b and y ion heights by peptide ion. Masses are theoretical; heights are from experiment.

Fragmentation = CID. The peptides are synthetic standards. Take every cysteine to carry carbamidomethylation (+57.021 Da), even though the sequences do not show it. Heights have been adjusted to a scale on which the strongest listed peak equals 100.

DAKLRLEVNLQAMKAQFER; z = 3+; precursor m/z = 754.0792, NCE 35
(226.1186 1) [y3^2]
(290.1479 1) [y4^2]
(304.1616 3) [y2]
(315.1663 1) [b3]
(349.2214 1) [b6^2]
(389.7140 8) [y6^2]
(413.7427 2) [b7^2]
(428.2504 3) [b4]
(451.2299 9) [y3]
(455.2342 9) [y7^2]
(463.2769 5) [b8^2]
(490.7527 12) [y8^2]
(520.2984 11) [b9^2]
(554.7820 9) [y9^2]
(576.8404 9) [b10^2]
(579.2885 20) [y4]
(584.3515 8) [b5]
(611.3240 16) [y10^2]
(640.8697 14) [b11^2]
(650.3256 100) [y5]
(668.3455 14) [y11^2]
(676.3882 17) [b12^2]
(697.4355 11) [b6]
(717.8798 16) [y12^2]
(741.9085 10) [b13^2]
(778.4206 57) [y6]
(782.4011 4) [y13^2]
(805.9560 14) [b14^2]
(826.4781 19) [b7]
(838.9431 9) [y14^2]
(841.4745 17) [b15^2]
(905.5038 13) [b16^2]
(909.4611 56) [y7]
(916.9936 6) [y15^2]
(925.5466 15) [b8]
(973.5356 13) [y16^2]
(979.0380 3) [b17^2]
(980.4982 73) [y8]
(1037.5831 8) [y17^2]
(1039.5895 16) [b9]
(1043.5593 28) [b18^2]
(1108.5568 24) [y9]
(1152.6736 15) [b10]
(1221.6409 4) [y10]
(1280.7321 12) [b11]
(1335.6838 2) [y11]
(1351.7692 9) [b12]
(1434.7522 1) [y12]
(1482.8097 6) [b13]
(1610.9047 1) [b14]
(1676.8789 1) [y14]

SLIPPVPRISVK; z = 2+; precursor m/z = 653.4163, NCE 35
(201.1234 1) [b2]
(246.1812 1) [y2]
(314.2074 1) [b3]
(333.2133 1) [y3]
(350.2292 1) [y6^2]
(399.7634 1) [y7^2]
(411.2602 1) [b4]
(430.7713 1) [b8^2]
(446.2973 1) [y4]
(448.2898 3) [y8^2]
(487.3133 1) [b9^2]
(496.8162 100) [y9^2]
(508.3130 1) [b5]
(553.3582 7) [y10^2]
(580.3635 1) [b11^2]
(602.3984 1) [y5]
(607.3813 1) [b6]
(699.4512 3) [y6]
(704.4341 1) [b7]
(798.5196 1) [y7]
(860.5353 1) [b8]
(895.5724 5) [y8]
(973.6193 1) [b9]
(992.6251 18) [y9]
(1060.6514 1) [b10]
(1105.7092 1) [y10]
(1159.7197 1) [b11]
(1218.7932 1) [y11]

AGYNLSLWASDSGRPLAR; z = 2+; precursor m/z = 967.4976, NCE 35
(292.1292 1) [b3]
(359.2401 1) [y3]
(406.1721 2) [b4]
(456.2929 20) [y4]
(515.2755 1) [y10^2]
(519.2562 4) [b5]
(606.2882 2) [b6]
(608.3151 3) [y11^2]
(612.3940 1) [y5]
(664.8571 3) [y12^2]
(669.4155 2) [y6]
(708.3731 6) [y13^2]
(719.3723 5) [b7]
(756.4475 100) [y7]
(764.9152 6) [y14^2]
(788.3812 1) [b15^2]
(821.9366 3) [y15^2]
(871.4744 4) [y8]
(880.4418 1) [b17^2]
(903.4683 7) [y16^2]
(905.4516 8) [b8]
(931.9790 2) [y17^2]
(958.5065 45) [y9]
(976.4887 7) [b9]
(1029.5436 5) [y10]
(1063.5208 2) [b10]
(1178.5476 15) [b11]
(1215.6229 4) [y11]
(1265.5797 1) [b12]
(1322.6012 1) [b13]
(1328.7069 1) [y12]
(1415.7390 2) [y13]
(1478.7023 18) [b14]
(1528.8230 1) [y14]
(1575.7550 1) [b15]
(1642.8660 1) [y15]
(1688.8391 2) [b16]
(1759.8762 11) [b17]

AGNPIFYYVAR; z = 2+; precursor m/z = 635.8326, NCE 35
(243.1088 15) [b3]
(246.1561 7) [y2]
(340.1616 4) [b4]
(345.2245 11) [y3]
(409.7134 1) [y6^2]
(453.2456 17) [b5]
(466.2554 1) [y7^2]
(508.2878 36) [y4]
(514.7818 81) [y8^2]
(571.8033 49) [y9^2]
(600.3140 30) [b6]
(671.3511 59) [y5]
(763.3774 16) [b7]
(818.4196 80) [y6]
(926.4407 9) [b8]
(931.5036 15) [y7]
(1025.5090 14) [b9]
(1028.5564 100) [y8]
(1096.5463 11) [b10]
(1142.5994 1) [y9]
(1199.6207 1) [y10]

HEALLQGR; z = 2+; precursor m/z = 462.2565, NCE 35
(175.1190 1) [y1]
(226.1186 1) [b4^2]
(232.1404 3) [y2]
(237.1452 1) [y4^2]
(267.1088 40) [b2]
(329.2057 1) [y6^2]
(338.1459 7) [b3]
(360.1990 8) [y3]
(375.2007 1) [b7^2]
(393.7271 1) [y7^2]
(451.2299 10) [b4]
(473.2831 16) [y4]
(564.3140 5) [b5]
(586.3671 21) [y5]
(657.4042 100) [y6]
(692.3726 3) [b6]
(749.3940 1) [b7]
(786.4468 42) [y7]

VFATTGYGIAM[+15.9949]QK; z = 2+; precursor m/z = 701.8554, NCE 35
(247.1441 24) [b2]
(275.1714 13) [y2]
(318.1812 14) [b3]
(332.1783 3) [y6^2]
(413.7100 2) [y7^2]
(419.2289 17) [b4]
(422.2068 58) [y3]
(442.2207 6) [y8^2]
(493.2439 93) [y4]
(520.2766 8) [b5]
(543.2684 21) [y10^2]
(577.2980 36) [b6]
(578.7870 41) [y11^2]
(606.3279 18) [y5]
(652.3212 20) [y12^2]
(663.3494 88) [y6]
(740.3614 20) [b7]
(797.3828 4) [b8]
(826.4128 44) [y7]
(883.4342 100) [y8]
(910.4669 44) [b9]
(981.5040 28) [b10]
(984.4819 59) [y9]
(1085.5295 57) [y10]
(1128.5394 13) [b11]
(1156.5667 44) [y11]
(1256.5980 12) [b12]

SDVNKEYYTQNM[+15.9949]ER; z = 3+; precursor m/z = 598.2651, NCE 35
(175.1190 3) [y1]
(203.0663 9) [b2]
(226.1021 2) [y3^2]
(272.6399 1) [b5^2]
(283.1236 5) [y4^2]
(302.1347 6) [b3]
(304.1616 9) [y2]
(337.1612 1) [b6^2]
(347.1529 13) [y5^2]
(397.6767 54) [y6^2]
(416.1776 4) [b4]
(418.6929 4) [b7^2]
(451.1969 16) [y3]
(479.2084 23) [y7^2]
(500.2245 23) [b8^2]
(544.2725 9) [b5]
(550.7484 46) [b9^2]
(560.7401 9) [y8^2]
(565.2399 92) [y4]
(614.7776 27) [b10^2]
(625.2614 2) [y9^2]
(671.7991 14) [b11^2]
(673.3151 15) [b6]
(689.3088 12) [y10^2]
(693.2985 46) [y5]
(745.3168 13) [b12^2]
(746.3303 58) [y11^2]
(794.3461 42) [y6]
(795.8645 100) [y12^2]
(809.8381 8) [b13^2]
(836.3785 33) [b7]
(853.3779 4) [y13^2]
(957.4095 5) [y7]
(999.4418 34) [b8]
(1100.4895 8) [b9]
(1120.4728 1) [y8]
(1228.5481 2) [b10]
(1249.5154 1) [y9]
(1377.6104 1) [y10]

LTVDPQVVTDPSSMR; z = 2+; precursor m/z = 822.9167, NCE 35
(306.1594 2) [y2]
(314.2074 1) [b3]
(393.1915 1) [y3]
(397.1791 1) [y7^2]
(429.2344 22) [b4]
(480.2235 3) [y4]
(526.2871 2) [b5]
(560.2768 3) [y10^2]
(577.2762 100) [y5]
(608.8032 92) [y11^2]
(654.3457 10) [b6]
(666.3167 19) [y12^2]
(692.3032 38) [y6]
(715.8508 13) [y13^2]
(753.4141 42) [b7]
(766.3747 14) [y14^2]
(793.3509 82) [y7]
(852.4825 26) [b8]
(892.4193 97) [y8]
(953.5302 10) [b9]
(991.4877 19) [y9]
(1068.5571 46) [b10]
(1119.5463 3) [y10]
(1165.6100 2) [b11]
(1216.5990 81) [y11]
(1252.6420 1) [b12]
(1331.6260 19) [y12]
(1339.6740 3) [b13]
(1430.6945 3) [y13]
(1470.7145 3) [b14]

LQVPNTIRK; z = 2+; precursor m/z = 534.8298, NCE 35
(242.1499 44) [b2]
(259.1765 1) [y4^2]
(303.2139 2) [y2]
(316.1979 1) [y5^2]
(341.2183 19) [b3]
(364.7243 3) [y6^2]
(414.2585 20) [y7^2]
(416.2980 1) [y3]
(438.2711 1) [b4]
(461.7771 1) [b8^2]
(478.2878 5) [y8^2]
(517.3456 13) [y4]
(552.3140 1) [b5]
(631.3886 2) [y5]
(653.3617 1) [b6]
(728.4413 100) [y6]
(766.4457 1) [b7]
(827.5098 34) [y7]
(922.5469 3) [b8]
(955.5684 1) [y8]

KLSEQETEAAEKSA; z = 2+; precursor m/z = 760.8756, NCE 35
(242.1863 2) [b2]
(305.1819 10) [y3]
(329.2183 3) [b3]
(353.1743 1) [y7^2]
(408.7085 1) [b7^2]
(434.2245 7) [y4]
(458.2609 5) [b4]
(468.2195 1) [y9^2]
(473.2298 3) [b8^2]
(505.2617 7) [y5]
(508.7484 1) [b9^2]
(532.2487 1) [y10^2]
(544.2669 2) [b10^2]
(576.2988 13) [y6]
(586.3195 3) [b5]
(608.7882 2) [b11^2]
(640.2861 1) [y12^2]
(672.8357 12) [b12^2]
(696.8281 6) [y13^2]
(705.3414 4) [y7]
(715.3621 10) [b6]
(716.3517 79) [b13^2]
(806.3890 10) [y8]
(816.4098 7) [b7]
(935.4316 6) [y9]
(945.4524 23) [b8]
(1016.4895 26) [b9]
(1063.4902 9) [y10]
(1087.5266 42) [b10]
(1192.5328 3) [y11]
(1216.5692 100) [b11]
(1279.5648 20) [y12]
(1344.6642 8) [b12]
(1392.6489 11) [y13]

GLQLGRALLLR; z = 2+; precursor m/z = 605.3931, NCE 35
(171.1128 1) [b2]
(175.1190 18) [y1]
(288.2030 9) [y2]
(299.1714 28) [b3]
(313.1927 1) [b6^2]
(371.2583 2) [y6^2]
(399.7690 3) [y7^2]
(401.2871 13) [y3]
(405.2532 2) [b8^2]
(412.2554 4) [b4]
(456.3111 9) [y8^2]
(461.7953 6) [b9^2]
(469.2769 2) [b5]
(514.3712 10) [y4]
(518.3373 1) [b10^2]
(520.3404 11) [y9^2]
(576.8824 7) [y10^2]
(585.4083 36) [y5]
(625.3780 16) [b6]
(696.4152 8) [b7]
(741.5094 1) [y6]
(798.5308 6) [y7]
(809.4992 27) [b8]
(911.6149 2) [y8]
(922.5833 52) [b9]
(1035.6674 100) [b10]
(1039.6735 1) [y9]

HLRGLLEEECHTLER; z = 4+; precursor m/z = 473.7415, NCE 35
(136.4220 1) [b3^3]
(155.4291 2) [b4^3]
(175.1190 16) [y1]
(193.1238 1) [b5^3]
(204.1293 3) [b3^2]
(209.1264 1) [y3^2]
(219.1223 1) [y5^3]
(251.1503 10) [b2]
(272.4658 4) [y6^3]
(289.1821 7) [b5^2]
(304.1616 9) [y2]
(315.4800 2) [y7^3]
(328.1797 13) [y5^2]
(345.7241 25) [b6^2]
(358.4942 1) [y8^3]
(401.5084 6) [y9^3]
(408.1951 46) [y6^2]
(410.2454 36) [b7^2]
(413.2047 3) [b10^3]
(417.2456 44) [y3]
(439.2031 6) [y10^3]
(464.2728 25) [b4]
(472.7164 1) [y7^2]
(474.7667 4) [b8^2]
(492.5735 18) [b12^3]
(518.2933 48) [y4]
(537.2377 7) [y8^2]
(539.2880 100) [b9^2]
(573.2824 27) [b14^3]
(577.3569 13) [b5]
(585.6333 41) [y14^3]
(601.7590 8) [y9^2]
(619.3033 25) [b10^2]
(655.3522 11) [y5]
(658.3010 7) [y10^2]
(687.8328 3) [b11^2]
(690.4410 7) [b6]
(738.3566 3) [b12^2]
(743.3538 2) [y12^2]
(794.8987 2) [b13^2]
(815.3829 2) [y6]
(819.4835 6) [b7]
(821.4043 1) [y13^2]
(859.4200 1) [b14^2]
(944.4254 1) [y7]
(948.5261 2) [b8]
(1077.5687 1) [b9]

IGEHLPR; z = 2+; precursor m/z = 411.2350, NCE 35
(171.1128 7) [b2]
(175.1190 5) [y1]
(219.1108 1) [b4^2]
(261.6610 47) [y4^2]
(272.1717 49) [y2]
(300.1554 5) [b3]
(324.1792 3) [b6^2]
(326.1823 15) [y5^2]
(354.6930 100) [y6^2]
(385.2558 37) [y3]
(437.2143 16) [b4]
(522.3147 40) [y4]
(550.2984 27) [b5]
(647.3511 2) [b6]
(651.3573 10) [y5]
(708.3787 19) [y6]

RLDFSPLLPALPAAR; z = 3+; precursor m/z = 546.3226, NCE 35
(175.1190 1) [y1]
(207.6266 1) [y4^2]
(246.1561 1) [y2]
(264.1686 1) [y5^2]
(270.1924 1) [b2]
(310.1635 1) [b5^2]
(317.1932 1) [y3]
(348.2136 100) [y7^2]
(358.6899 3) [b6^2]
(385.2194 1) [b3]
(404.7556 10) [y8^2]
(414.2459 24) [y4]
(415.2320 13) [b7^2]
(461.2976 1) [y9^2]
(471.7740 83) [b8^2]
(509.8240 1) [y10^2]
(520.3004 4) [b9^2]
(527.3300 6) [y5]
(532.2878 1) [b4]
(553.3400 1) [y11^2]
(555.8190 6) [b10^2]
(598.3671 5) [y6]
(612.3610 16) [b11^2]
(619.3198 1) [b5]
(660.8873 1) [b12^2]
(684.3877 1) [y13^2]
(695.4199 61) [y7]
(696.4059 22) [b13^2]
(716.3726 1) [b6]
(731.9245 1) [b14^2]
(808.5040 1) [y8]
(829.4567 22) [b7]
(921.5880 1) [y9]
(942.5407 38) [b8]
(1110.6306 1) [b10]
(1223.7147 1) [b11]